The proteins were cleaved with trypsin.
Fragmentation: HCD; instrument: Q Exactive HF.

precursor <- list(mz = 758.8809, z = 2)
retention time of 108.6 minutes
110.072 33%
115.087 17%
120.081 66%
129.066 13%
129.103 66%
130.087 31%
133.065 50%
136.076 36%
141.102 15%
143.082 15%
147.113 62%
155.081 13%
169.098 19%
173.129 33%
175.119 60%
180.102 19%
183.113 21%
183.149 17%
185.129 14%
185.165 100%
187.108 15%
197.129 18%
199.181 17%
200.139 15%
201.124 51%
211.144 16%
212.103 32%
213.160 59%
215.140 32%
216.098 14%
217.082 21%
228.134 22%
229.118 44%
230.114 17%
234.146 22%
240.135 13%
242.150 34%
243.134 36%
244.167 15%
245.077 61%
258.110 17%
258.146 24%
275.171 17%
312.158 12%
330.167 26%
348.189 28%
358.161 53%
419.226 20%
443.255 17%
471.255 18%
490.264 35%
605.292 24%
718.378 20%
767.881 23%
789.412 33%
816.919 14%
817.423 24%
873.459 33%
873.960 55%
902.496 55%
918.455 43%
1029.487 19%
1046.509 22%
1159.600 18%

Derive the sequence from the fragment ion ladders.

The precursor appears at m/z 758.8809 with charge 2+; its neutral mass is 1515.747 Da.

From the C-terminus, the y series, with water plus one proton (19.018) as its origin:
y1 147.113: +128.095 = K
y2 234.146: +87.033 = S
y3 348.189: +114.043 = N
y4 419.226: +71.037 = A
y5 490.264: +71.038 = A
y6 605.292: +115.028 = D
y7 718.378: +113.086 = L/I
y8 789.412: +71.034 = A
y9 918.455: +129.043 = E
y10 1046.509: +128.054 = Q
y11 1159.600: +113.091 = L/I
From the end of the y ladder to the whole peptide (MH+): 357.15 = a gap, left open

We read the b series from the N-terminus, starting from a proton (1.007):
b2 229.118: +228.111 = a gap consistent with D + L/I, or E + V, or M + P
b3 358.161: +129.043 = E

What the steps support is (228.111 Da)ELQEALDAANSK; they leave the rest open. Read L as L or I.

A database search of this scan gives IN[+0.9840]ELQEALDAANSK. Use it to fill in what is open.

228.111 Da is IN[+0.9840], whose residues add up to 228.111.
The peptide's calculated mass is 1515.742 Da.

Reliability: high
Ion assignments:
129.103  y1-H2O+
130.087  y1-NH3+
147.113  y1+
201.124  a2+
229.118  b2+
234.146  y2+
258.110  DAA internal
330.167  a3+
348.189  y3+
358.161  b3+
419.226  y4+
490.264  y5+
605.292  y6+
718.378  y7+
789.412  y8+
918.455  y9+
1029.487  y10-NH3+
1046.509  y10+
1159.600  y11+